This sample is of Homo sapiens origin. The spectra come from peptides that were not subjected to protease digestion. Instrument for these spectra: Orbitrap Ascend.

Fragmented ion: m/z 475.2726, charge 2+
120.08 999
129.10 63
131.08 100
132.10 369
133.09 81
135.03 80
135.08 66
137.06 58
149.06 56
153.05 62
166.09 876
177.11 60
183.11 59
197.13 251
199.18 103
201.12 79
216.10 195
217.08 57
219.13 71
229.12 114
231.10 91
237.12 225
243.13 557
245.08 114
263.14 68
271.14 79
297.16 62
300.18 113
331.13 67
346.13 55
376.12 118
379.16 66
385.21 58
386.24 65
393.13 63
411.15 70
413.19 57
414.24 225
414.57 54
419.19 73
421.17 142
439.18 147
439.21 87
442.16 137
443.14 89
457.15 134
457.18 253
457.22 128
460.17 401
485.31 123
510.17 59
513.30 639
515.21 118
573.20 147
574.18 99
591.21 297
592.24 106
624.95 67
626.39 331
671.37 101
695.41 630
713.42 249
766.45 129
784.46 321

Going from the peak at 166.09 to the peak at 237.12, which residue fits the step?
Delta = 71.03; match: alanine (A) (residue mass 71.04).

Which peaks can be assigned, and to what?
166.09 is y1 | 237.12 is y2 | 414.24 is b4 | 513.30 is b5 | 626.39 is b6 | 713.42 is b7 | 784.46 is b8 | 183.11 is b2-NH3 | 297.16 is b3-H2O | 695.41 is b7-H2O | 766.45 is b8-H2O | 386.24 is a4 | 485.31 is a5 | 201.12 is internal-IS | 385.21 is internal-ADVV | 120.08 is F immonium

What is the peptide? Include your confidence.
KADVVISAF
Chance of being right: 99%

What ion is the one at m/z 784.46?
The peak at m/z 784.46 is b8: the first 8 residues (KADVVISA), charge 1+.